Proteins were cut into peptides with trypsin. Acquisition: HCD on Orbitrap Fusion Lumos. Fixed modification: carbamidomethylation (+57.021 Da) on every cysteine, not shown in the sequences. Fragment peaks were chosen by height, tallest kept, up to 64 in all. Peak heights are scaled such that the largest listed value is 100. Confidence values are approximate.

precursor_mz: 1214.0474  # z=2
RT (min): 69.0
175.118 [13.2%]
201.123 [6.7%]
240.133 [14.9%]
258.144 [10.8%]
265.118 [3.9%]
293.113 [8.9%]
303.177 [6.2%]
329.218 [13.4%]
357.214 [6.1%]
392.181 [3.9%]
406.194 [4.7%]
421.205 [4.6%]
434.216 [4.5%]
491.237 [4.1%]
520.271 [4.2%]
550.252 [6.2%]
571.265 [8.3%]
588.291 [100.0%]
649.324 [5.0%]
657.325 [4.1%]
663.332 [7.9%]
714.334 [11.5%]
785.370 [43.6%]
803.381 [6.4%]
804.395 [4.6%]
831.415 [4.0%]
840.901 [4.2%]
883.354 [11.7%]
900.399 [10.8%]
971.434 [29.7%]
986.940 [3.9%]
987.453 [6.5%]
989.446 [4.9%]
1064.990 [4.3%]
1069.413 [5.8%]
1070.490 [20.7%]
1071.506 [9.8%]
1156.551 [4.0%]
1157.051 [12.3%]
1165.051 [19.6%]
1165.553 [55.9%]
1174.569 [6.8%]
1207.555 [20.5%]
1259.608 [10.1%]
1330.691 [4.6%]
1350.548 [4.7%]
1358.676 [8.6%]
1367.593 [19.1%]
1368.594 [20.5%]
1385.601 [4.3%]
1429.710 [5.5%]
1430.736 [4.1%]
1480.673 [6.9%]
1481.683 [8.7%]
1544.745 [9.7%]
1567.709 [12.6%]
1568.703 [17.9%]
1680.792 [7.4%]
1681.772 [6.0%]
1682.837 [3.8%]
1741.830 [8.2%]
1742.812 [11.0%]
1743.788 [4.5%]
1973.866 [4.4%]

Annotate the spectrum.
175.12 [y1 +R]; 303.18 [y2 +Q]; 434.22 [y3 +M]; 491.24 [y4 +G]; 588.29 [y5 +P]; 883.35 [y8 +AGS[+79.9663]]; 1069.41 [y10 +AD]; 201.12 [b2 +VT]; 258.14 [b3 +G]; 357.21 [b4 +V]; 520.27 [b5 +Y]; 649.32 [b6 +E]; 1259.61 [b11]; 1358.68 [b12 +V]; 1429.71 [b13 +A]; 1544.75 [b14 +D]; 571.27 [y5-NH3]; 714.33 [y7-H3PO4]; 785.37 [y8-H3PO4]; 900.40 [y9-H3PO4]; 971.43 [y10-H3PO4]; 1070.49 [y11-H3PO4]; 1207.56 [y12-H3PO4]; 1367.59 [y13-H3PO4]; 1480.67 [y14-H3PO4]; 1567.71 [y15-H3PO4]; 1680.79 [y16-H3PO4]; 840.90 [y16-H3PO4^2]; 986.94 [y18-H3PO4^2]; 1064.99 [y20-H3PO4^2]; 240.13 [b3-H2O]; 831.42 [b8-H2O]; 1741.83 [b17-H3PO4]; 329.22 [a4]; 1165.05 [p-H3PO4^2]; 265.12 [int YE-CO]; 293.11 [int YE]; 392.18 [int VYE]; 406.19 [int YEL]; 421.21 [int TGVY]; 1368.59 [y13-H3PO4 13C]; 1481.68 [y14-H3PO4 13C]; 1568.70 [y15-H3PO4 13C]

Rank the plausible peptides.
#1 VTGVYELSLCHVADAGS[+79.9663]PGMQR (confidence 99%)